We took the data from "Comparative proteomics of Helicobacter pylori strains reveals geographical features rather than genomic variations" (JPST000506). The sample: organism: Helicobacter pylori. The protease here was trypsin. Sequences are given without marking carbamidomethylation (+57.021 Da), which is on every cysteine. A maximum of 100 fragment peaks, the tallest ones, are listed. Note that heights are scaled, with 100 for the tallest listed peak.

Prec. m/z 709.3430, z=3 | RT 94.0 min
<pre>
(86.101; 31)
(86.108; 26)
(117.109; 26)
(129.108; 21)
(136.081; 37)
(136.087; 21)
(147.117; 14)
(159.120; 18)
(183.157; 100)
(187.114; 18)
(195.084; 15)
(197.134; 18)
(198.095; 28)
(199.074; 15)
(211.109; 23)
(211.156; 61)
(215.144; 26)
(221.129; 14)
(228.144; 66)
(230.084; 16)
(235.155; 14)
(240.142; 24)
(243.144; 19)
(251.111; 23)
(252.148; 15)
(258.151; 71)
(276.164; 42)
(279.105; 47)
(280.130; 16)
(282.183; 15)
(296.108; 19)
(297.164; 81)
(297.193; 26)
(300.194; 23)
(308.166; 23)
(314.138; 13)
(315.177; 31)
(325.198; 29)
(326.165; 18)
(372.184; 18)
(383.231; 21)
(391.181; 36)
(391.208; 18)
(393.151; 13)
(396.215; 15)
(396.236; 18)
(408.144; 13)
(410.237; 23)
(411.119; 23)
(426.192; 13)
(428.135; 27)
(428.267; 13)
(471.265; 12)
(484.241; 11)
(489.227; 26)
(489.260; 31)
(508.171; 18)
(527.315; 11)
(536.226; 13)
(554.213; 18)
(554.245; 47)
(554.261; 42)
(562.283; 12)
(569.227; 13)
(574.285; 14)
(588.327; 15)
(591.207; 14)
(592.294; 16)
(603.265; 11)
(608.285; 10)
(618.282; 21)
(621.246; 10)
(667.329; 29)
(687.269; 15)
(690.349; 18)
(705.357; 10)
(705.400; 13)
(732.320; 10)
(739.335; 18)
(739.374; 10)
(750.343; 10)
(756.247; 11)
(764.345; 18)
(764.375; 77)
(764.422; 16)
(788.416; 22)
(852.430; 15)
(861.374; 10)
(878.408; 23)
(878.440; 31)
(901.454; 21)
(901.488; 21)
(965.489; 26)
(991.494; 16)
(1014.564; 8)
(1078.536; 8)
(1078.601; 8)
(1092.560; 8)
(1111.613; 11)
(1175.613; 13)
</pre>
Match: VQSVLYDNDTLNPIYDEK - secure, 99%
Modifications: none
Formula: C94H144N22O34
Monoisotopic mass: 2125.0215 Da
Interpreted peaks: 147.117 is y1, 276.164 is y2, 391.181 is y3, 554.245 is y4, 667.329 is y5, 764.375 is y6, 878.440 is y7, 991.494 is y8, 1092.560 is y9, 315.177 is b3, 527.315 is b5, 258.151 is y2-H2O, 536.226 is y4-H2O, 861.374 is y7-NH3, 211.109 is b2-NH3, 297.164 is b3-H2O, 396.215 is b4-H2O, 901.454 is b8-H2O, 282.183 is internal SVL-H2O, 300.194 is internal SVL, 408.144 is internal YDE, 489.227 is internal PIYD, 508.171 is internal YDND, 618.282 is internal PIYDE